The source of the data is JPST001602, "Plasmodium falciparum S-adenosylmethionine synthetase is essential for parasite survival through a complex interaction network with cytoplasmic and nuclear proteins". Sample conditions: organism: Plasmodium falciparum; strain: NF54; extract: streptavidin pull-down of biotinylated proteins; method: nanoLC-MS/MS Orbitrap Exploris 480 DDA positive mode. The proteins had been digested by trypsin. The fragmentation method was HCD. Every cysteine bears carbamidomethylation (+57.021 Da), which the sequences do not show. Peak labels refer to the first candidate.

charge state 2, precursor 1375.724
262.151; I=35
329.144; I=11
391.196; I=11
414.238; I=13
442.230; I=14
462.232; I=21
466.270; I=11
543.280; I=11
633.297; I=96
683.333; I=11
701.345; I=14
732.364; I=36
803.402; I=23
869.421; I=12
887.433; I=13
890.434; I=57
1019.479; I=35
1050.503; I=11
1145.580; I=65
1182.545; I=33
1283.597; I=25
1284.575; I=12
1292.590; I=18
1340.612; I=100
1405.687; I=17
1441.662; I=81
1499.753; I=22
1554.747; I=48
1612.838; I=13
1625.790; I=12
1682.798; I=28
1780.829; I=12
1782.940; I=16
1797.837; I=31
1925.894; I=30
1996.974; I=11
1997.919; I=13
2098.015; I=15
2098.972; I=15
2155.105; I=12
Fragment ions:
1145.58	y10
1499.75	y11
1612.84	y12
1782.94	y14
466.27	b5-NH3
First choice: QGALLLEQDGIIK(+226.08)PWMGGEISLR
Probability correct: 40%
Other candidates: none
Neutral mass: 2749.433 Da